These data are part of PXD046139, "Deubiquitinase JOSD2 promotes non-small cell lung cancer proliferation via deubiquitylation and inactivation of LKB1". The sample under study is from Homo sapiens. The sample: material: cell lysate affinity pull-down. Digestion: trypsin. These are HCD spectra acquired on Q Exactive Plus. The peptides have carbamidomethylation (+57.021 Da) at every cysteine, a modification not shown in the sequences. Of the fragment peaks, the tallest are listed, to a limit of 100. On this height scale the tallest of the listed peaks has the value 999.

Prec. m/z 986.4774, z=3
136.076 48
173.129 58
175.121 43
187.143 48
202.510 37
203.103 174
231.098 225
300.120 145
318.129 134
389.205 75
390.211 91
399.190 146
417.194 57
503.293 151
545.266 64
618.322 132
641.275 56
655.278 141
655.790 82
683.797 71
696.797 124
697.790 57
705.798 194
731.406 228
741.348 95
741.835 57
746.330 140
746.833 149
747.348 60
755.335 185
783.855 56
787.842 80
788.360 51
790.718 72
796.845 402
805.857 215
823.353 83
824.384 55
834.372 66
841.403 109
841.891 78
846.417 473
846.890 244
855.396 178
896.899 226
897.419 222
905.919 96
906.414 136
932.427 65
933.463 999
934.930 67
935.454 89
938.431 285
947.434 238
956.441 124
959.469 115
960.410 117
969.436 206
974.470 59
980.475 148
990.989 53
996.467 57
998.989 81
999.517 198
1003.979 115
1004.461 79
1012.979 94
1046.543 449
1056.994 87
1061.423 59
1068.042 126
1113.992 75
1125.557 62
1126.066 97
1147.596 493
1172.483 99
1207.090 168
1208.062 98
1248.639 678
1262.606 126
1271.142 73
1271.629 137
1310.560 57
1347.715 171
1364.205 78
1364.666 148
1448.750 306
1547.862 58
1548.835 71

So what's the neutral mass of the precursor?
Take the m/z, subtract 1.00728, multiply what remains by 3, and you get 2956.410 Da.

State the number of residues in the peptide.
Number of residues: 27.

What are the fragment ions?
y1 at 175.12, y4 at 390.21, y5 at 503.29, y6 at 618.32, y7 at 731.41, y9 at 933.46, y10 at 1046.54, y11 at 1147.60, y12 at 1248.64, y13 at 1347.72, y14 at 1448.75, y19 2+ at 999.52, y20 2+ at 1068.04, y21 2+ at 1125.56, y22 2+ at 1207.09, b2 at 231.10, b3 at 318.13, b4 at 417.19, b5 at 545.27, b7 at 823.35, b8 at 960.41, b10 at 1172.48, b11 2+ at 655.28, b12 2+ at 705.80, b13 2+ at 755.34, b14 2+ at 805.86, b15 2+ at 855.40, b16 2+ at 905.92, b17 2+ at 956.44, b18 2+ at 1012.98, y19-NH3 2+ at 990.99, y23-NH3 2+ at 1262.61, b3-H2O at 300.12, b4-H2O at 399.19, b12-H2O 2+ at 696.80, b13-H2O 2+ at 746.33, b13-NH3 2+ at 746.83, b14-H2O 2+ at 796.85, b15-NH3 2+ at 846.89, b16-H2O 2+ at 896.90, b16-NH3 2+ at 897.42, b17-H2O 2+ at 947.43, b18-H2O 2+ at 1003.98, b18-NH3 2+ at 1004.46, a2 at 203.10, a4 at 389.21, precursor-H2O 3+ at 980.48, immonium Y at 136.08, b16 2+ isotope at 906.41, y21 2+ isotope at 1126.07

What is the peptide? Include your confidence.
TESVQYDHPN(+0.98)HTVTVTTISDLDLSGAR (prob. 0.95)

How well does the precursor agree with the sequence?
We calculate m/z 986.4756, so the error is +1.8 ppm.